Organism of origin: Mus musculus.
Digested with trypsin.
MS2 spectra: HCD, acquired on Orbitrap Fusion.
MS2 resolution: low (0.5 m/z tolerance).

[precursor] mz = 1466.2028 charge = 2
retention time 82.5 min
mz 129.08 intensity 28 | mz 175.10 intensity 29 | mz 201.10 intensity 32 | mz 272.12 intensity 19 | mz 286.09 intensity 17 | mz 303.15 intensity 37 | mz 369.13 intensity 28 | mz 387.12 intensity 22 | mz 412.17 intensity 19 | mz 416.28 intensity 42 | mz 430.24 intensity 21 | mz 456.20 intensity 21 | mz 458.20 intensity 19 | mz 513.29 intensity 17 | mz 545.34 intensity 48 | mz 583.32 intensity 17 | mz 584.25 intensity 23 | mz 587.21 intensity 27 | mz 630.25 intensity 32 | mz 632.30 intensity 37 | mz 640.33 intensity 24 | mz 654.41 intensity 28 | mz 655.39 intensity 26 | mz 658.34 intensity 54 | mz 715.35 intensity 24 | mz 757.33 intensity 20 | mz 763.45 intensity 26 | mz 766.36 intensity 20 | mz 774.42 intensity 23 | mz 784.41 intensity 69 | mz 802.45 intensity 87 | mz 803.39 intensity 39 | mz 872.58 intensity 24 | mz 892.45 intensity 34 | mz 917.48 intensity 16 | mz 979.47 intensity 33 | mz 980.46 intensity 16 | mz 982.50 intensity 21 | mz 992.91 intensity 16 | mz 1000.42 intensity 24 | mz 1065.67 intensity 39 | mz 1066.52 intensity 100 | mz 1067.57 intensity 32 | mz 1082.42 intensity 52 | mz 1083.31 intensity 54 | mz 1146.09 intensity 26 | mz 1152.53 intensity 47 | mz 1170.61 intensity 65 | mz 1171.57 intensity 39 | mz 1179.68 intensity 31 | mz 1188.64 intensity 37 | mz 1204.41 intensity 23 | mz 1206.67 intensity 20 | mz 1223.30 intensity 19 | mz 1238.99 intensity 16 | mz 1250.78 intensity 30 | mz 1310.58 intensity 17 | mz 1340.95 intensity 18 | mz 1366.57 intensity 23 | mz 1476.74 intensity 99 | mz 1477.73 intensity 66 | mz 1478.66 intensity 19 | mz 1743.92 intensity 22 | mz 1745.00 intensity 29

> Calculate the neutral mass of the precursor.
Multiplying (m/z − 1.00728) by 2 gives a neutral mass of 2930.391 Da.

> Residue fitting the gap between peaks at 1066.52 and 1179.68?
Gap 113.16: leucine or isoleucine (L/I), residue mass 113.08.

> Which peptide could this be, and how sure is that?
AEAESGLGSPTSTPVAPEALSSEMSELGAR
ID confidence: 0.99

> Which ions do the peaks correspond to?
{"y1": 175.10, "b2": 201.10, "b3": 272.12, "y3-NH3": 286.09, "y3": 303.15, "y4": 416.28, "y5": 545.34, "y6": 632.30, "b7-H2O": 640.33, "b7": 658.34, "b8": 715.35, "y7": 763.45, "a9 or y15++": 774.42, "b9-H2O": 784.41, "b9": 802.45, "b9 iso1": 803.39, "y17++": 872.58, "y8": 892.45, "y9": 979.47, "y9 iso1": 980.46, "b11-H2O": 982.50, "b11": 1000.42, "y21++": 1065.67, "y10": 1066.52, "y10 iso1": 1067.57, "b13-H2O": 1170.61, "b13-H2O iso1": 1171.57, "y11": 1179.68, "b13": 1188.64, "y12": 1250.78, "y28++ or b15-H2O": 1366.57, "y14": 1476.74, "y14 iso1": 1477.73, "y17": 1743.92, "y17 iso1": 1745.00}